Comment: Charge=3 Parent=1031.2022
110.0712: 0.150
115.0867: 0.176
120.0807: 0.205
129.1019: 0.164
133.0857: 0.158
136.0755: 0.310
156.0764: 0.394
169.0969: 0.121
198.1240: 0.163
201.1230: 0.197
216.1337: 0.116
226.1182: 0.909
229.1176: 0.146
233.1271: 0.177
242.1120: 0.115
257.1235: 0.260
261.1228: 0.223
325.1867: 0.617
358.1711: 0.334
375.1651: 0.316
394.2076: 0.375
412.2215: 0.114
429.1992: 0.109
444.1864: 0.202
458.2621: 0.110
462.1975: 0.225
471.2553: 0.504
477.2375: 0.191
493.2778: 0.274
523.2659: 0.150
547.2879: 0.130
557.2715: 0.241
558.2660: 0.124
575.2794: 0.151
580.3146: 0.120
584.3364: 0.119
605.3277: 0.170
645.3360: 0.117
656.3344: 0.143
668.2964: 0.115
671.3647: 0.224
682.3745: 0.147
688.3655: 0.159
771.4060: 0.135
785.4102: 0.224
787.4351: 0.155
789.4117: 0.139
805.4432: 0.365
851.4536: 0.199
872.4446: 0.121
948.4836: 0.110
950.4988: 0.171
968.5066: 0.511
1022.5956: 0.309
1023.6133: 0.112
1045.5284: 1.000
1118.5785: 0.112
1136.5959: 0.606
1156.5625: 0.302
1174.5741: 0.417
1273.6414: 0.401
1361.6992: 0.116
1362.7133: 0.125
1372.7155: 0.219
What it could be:
#1 SKLEFSIYPAPQVSTAVVEPYNSILTTH	99%
Modified residues: none; Intensity explained: 78%; Neutral mass: 3090.585 Da
Explained peaks:
| m/z | ion |
|---|---|
| 156.08 | y1 |
| 257.12 | y2 |
| 358.17 | y3 |
| 471.26 | y4 |
| 584.34 | y5 |
| 671.36 | y6 |
| 785.41 | y7 |
| 948.48 | y8 |
| 1045.53 | y9 |
| 523.27 | y9^2+ |
| 1174.57 | y10 |
| 1273.64 | y11 |
| 1372.72 | y12 |
| 216.13 | b2 |
| 458.26 | b4 |
| 605.33 | b5 |
| 805.44 | b7 |
| 968.51 | b8 |
| 1136.60 | b10 |
| 1361.70 | b12 |
| 1156.56 | y10-H2O |
| 198.12 | b2-H2O |
| 787.44 | b7-H2O |
| 950.50 | b8-H2O |
| 1118.58 | b10-H2O |
| 169.10 | int. PA |
| 201.12 | int. SI |
| 226.12 | int. PQ |
| 229.12 | int. VE |
| 233.13 | int. YP-CO |
| 261.12 | int. YP |
| 325.19 | int. PQV |
| 375.17 | int. PYN |
| 394.21 | int. PAPQ |
| 462.20 | int. PYNS |
| 493.28 | int. PAPQV |
| 575.28 | int. PYNSI |
| 688.37 | int. PYNSIL |
| 110.07 | imm(H) |
| 120.08 | imm(F) |
| 136.08 | imm(Y) |
| 1362.71 | b12 13C |

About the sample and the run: Sample source (organism): Homo sapiens. The sample: material: breast tumour tissue (FFPE) spiked with super-SILAC mix. Peptides were fragmented with HCD.